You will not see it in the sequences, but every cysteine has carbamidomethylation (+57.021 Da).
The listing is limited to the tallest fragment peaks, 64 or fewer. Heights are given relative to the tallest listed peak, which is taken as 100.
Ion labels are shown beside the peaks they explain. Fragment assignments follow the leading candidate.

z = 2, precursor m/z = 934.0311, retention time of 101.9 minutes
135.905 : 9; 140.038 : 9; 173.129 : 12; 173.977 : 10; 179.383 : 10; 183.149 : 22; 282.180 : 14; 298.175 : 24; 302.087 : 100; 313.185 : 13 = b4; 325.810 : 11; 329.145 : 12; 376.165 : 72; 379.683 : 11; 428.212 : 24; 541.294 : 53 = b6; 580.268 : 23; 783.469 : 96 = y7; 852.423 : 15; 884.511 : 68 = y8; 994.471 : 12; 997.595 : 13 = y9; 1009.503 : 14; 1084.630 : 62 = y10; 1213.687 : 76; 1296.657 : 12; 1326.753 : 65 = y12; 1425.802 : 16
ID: AIGAEVLESLTPAQQIVK (high, 90%)
Modifications: none
Bonds covered: 6 of 17
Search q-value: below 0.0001
Protein: Signal recognition particle protein (ffh, A0A3Q8CKH7)
Location: 60-77
Taxon: Liquorilactobacillus hordei
Observed mass: 1866.048 Da
Order not fixed by the main ion series: A1-A4, E5-V6, L7-E8, P12-K18

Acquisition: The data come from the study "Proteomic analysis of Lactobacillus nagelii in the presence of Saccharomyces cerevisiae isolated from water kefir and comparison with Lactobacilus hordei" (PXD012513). Experimental condition: organism: Liquorilactobacillus hordei; strain: TMW 1.1822; material: whole culture cells; treatment: none (single culture); time: 10 hour; medium: water kefir medium. Digestion: trypsin. Acquisition details: instrument Q Exactive HF, fragmentation HCD.